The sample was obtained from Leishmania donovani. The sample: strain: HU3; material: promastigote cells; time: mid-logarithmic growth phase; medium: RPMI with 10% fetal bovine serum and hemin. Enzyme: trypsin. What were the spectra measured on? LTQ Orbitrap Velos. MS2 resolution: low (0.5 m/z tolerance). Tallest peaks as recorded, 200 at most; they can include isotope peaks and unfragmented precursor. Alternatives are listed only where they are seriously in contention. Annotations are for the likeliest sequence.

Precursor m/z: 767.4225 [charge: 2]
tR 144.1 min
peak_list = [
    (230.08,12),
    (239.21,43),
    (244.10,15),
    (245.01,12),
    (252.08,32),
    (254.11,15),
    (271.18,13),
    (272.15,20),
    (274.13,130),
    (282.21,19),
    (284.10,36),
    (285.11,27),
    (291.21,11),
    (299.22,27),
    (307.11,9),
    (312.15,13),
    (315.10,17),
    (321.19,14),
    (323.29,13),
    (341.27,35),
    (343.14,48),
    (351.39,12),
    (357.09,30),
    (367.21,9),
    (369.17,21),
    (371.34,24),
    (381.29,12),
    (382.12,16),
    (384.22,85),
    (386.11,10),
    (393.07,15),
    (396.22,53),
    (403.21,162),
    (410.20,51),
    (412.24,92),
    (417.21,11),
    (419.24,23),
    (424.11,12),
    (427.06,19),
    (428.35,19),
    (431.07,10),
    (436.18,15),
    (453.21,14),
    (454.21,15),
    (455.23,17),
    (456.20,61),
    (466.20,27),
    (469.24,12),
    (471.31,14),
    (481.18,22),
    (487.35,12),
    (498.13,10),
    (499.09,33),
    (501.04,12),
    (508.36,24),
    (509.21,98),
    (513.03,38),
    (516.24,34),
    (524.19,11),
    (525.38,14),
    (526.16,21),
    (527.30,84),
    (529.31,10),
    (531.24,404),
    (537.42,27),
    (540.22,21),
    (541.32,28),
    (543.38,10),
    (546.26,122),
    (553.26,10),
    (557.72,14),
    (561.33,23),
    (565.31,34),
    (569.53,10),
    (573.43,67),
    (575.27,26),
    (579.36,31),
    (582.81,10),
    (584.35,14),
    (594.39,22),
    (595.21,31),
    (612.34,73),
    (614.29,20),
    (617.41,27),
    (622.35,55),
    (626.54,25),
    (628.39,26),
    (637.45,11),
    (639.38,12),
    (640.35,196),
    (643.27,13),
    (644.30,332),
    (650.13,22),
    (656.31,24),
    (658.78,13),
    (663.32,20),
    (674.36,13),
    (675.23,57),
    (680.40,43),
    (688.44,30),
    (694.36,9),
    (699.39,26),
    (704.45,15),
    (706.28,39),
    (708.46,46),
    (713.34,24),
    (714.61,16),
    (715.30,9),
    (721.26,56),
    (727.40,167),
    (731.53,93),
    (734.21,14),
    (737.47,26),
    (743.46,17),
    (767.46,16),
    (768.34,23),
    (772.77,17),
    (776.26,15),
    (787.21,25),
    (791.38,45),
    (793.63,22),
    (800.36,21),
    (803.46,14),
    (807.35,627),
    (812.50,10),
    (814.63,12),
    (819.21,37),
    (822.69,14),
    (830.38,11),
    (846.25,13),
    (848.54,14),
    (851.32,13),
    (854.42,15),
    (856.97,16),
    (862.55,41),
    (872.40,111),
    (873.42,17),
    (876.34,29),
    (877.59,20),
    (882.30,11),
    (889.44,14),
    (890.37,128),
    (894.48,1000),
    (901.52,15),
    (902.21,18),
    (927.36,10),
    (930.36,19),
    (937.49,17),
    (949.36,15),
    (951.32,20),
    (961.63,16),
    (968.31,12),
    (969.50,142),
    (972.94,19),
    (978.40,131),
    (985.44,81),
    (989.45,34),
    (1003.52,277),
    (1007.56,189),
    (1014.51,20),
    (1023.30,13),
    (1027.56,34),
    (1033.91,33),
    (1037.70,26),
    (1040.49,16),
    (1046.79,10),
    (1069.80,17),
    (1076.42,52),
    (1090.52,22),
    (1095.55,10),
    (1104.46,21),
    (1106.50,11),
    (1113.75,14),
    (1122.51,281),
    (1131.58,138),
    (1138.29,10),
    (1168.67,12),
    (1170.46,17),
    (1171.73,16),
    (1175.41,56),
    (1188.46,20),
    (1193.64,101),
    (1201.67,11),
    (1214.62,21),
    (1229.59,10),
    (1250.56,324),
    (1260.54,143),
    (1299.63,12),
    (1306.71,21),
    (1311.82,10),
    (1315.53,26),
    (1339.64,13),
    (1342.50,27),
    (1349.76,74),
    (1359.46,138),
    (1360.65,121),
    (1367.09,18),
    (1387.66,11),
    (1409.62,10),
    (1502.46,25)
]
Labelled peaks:
274.13: y2
403.21: y3
531.24: y4
644.30: y5
807.35: y6
894.48: y7
1007.56: y8
1122.51: y9
1193.64: y10
1250.56: y11
1349.76: y12
284.10: b3
341.27: b4
412.24: b5
527.30: b6
640.35: b7
727.40: b8
890.37: b9
1003.52: b10
1131.58: b11
1260.54: b12
876.34: y7-H2O
989.45: y8-H2O
1104.46: y9-H2O
509.21: b6-H2O
622.35: b7-H2O
872.40: b9-H2O
985.44: b10-H2O
384.22: a5
612.34: a7
699.39: a8
873.42: b9-H2O 13C
Likeliest peptide: AIVGADLSYIQEVR (0.99)
Formula: C68H112N18O22
Monoisotopic mass: 1532.8199 Da
Mass error: +6.9 ppm
Matched intensity: 58%
Observed mass: 1532.830 Da
Order taken from the database: A1-I2, V13-R14